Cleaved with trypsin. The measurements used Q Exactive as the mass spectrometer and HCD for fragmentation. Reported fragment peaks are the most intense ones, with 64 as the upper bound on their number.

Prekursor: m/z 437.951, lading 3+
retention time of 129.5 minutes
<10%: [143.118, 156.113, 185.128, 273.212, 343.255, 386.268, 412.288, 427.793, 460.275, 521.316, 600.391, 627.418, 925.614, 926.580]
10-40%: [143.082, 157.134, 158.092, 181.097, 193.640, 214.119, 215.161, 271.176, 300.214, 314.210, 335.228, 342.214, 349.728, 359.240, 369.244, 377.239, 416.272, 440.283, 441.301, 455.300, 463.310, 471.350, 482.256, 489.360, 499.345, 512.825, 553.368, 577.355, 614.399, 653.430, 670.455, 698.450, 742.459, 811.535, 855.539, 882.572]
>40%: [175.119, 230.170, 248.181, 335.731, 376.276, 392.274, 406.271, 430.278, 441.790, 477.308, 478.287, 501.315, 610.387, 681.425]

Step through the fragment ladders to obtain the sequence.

Since the precursor at m/z 437.951 has charge 3+, its neutral mass is 1310.831 Da.

y series, read from the C-terminus, beginning at water plus a proton (19.018):
y1 175.119: +156.101 = R
y3 359.240: +184.121 = possibly A + L/I (order not shown)
y4 430.278: +71.038 = A
y5 501.315: +71.037 = A
y6 614.399: +113.084 = L/I
y(n) 742.459: +128.060 = possibly Q, or A + G (order not shown)
y(n) 855.539: +113.080 = L/I
y(n) 926.580: +71.041 = A
Between the last y ion and the whole peptide (MH+): 385.26 = R with the terminal +229.16

The b ladder begins at 1.007 (a proton) and is read from the N-terminus:
b1 386.268: +385.261 = R with the terminal +229.16
b(n) 627.418: +241.150 = possibly L/I + Q (order not shown)
b(n) 698.450: +71.032 = A
b(n) 811.535: +113.085 = L/I
b(n) 882.572: +71.037 = A

Given the precursor mass, the b ion at 627.418 and the y ion at 742.459 break bonds that are 57.03 apart: G

The steps fix (tmt)-RALGALAA(184.121 Da)R, where a mass stands for residues that they leave open. L stands for leucine or isoleucine, which have the same mass.

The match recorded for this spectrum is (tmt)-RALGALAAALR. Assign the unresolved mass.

The gap of 184.121 is AL, calculated 184.121.
The whole peptide comes to 1310.835 Da, against 1310.831 measured.

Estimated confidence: firm, 99%
Peaks accounted for: b7++ (441.790); y5 (501.315); intact tag (230.170); b8++ (477.308); y1 (175.119); y4 (430.278); b5-NH3 (681.425); b4-NH3 (610.387); b6++ (406.271); b2-NH3 (440.283); a5 (670.455); b5++ (349.728); y6 (614.399); b9++ (512.825); y8 (742.459); y3 (359.240); b5 (698.450); b1++ (193.640); y1-NH3 (158.092); y2-NH3 (271.176); AL-CO internal (157.134); y3-NH3 (342.214); b6 (811.535); b7 (882.572); y9 (855.539); b4++ (314.210); AAA internal (214.119); AA internal (143.082); b3-NH3 (553.368); b4 (627.418); AL internal (185.128); y10 (926.580); b1 (386.268)